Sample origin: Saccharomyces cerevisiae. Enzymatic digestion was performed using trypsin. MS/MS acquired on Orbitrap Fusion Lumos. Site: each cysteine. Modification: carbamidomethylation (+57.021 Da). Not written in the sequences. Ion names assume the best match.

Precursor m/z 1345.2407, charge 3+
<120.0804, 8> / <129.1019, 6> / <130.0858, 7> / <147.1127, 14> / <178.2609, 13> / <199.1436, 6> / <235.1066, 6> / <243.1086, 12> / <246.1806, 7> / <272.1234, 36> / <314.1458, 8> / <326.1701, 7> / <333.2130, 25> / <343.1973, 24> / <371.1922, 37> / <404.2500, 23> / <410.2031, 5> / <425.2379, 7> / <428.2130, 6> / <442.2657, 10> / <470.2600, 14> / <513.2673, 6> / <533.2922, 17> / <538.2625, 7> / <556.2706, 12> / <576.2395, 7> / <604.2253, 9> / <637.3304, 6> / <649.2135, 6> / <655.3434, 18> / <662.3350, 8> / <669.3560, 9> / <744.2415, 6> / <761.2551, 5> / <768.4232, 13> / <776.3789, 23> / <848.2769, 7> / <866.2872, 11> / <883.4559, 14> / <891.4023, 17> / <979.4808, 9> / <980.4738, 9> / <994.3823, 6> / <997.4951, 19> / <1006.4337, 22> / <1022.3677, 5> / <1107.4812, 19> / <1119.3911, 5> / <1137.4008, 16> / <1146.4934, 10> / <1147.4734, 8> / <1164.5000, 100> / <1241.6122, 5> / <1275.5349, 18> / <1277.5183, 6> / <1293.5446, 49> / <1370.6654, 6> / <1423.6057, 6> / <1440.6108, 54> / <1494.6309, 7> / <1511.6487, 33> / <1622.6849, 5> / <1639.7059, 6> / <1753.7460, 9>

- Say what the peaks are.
  y1 +K 147.1127, y2 +V 246.1806, y3 +S 333.2130, y4 +A 404.2500, y5 +E 533.2922, y6 +E 662.3350, y7 +N 776.3789, y8 +D 891.4023, y9 +D 1006.4337, y10 +T 1107.4812, y11 +G 1164.5000, y12 +E 1293.5446, y13 +F 1440.6108, y14 +A 1511.6487, y15 +Q 1639.7059, y16 +N 1753.7460, b3 +VGD 272.1234, b4 +V 371.1922, b5 +V 470.2600, b8 +GGA 655.3434, b9 +L 768.4232, b10 +D 883.4559, b11 +N 997.4951, b13 +PF 1241.6122, b14 +E 1370.6654, y1-17 130.0858, y11-18 1146.4934, y11-17 1147.4734, y12-18 1275.5349, y14-17 1494.6309, y15-17 1622.6849, b8-18 637.3304, b11-18 979.4808, b11-17 980.4738, a2 129.1019, a4 343.1973, a5 442.2657, internal-VV 199.1436, internal-NQ 243.1086, internal-NQA 314.1458, internal-PFEDD 604.2253, imm F 120.0804

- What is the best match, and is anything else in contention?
  VGDVVGGALDNPFEDDM[Oxidation]DGVDFNQAFEGTDDNEEASVK (prob. 99%)

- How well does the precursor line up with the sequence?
  m/z (calc) = 1345.2395; error = +0.9 ppm.

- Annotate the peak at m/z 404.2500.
  Ion y4 is the peak at m/z 404.2500: the last 4 residues (ASVK), charge 1+.

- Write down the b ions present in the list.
  b3, b4, b5, b8, b9, b10, b11, b13 and b14.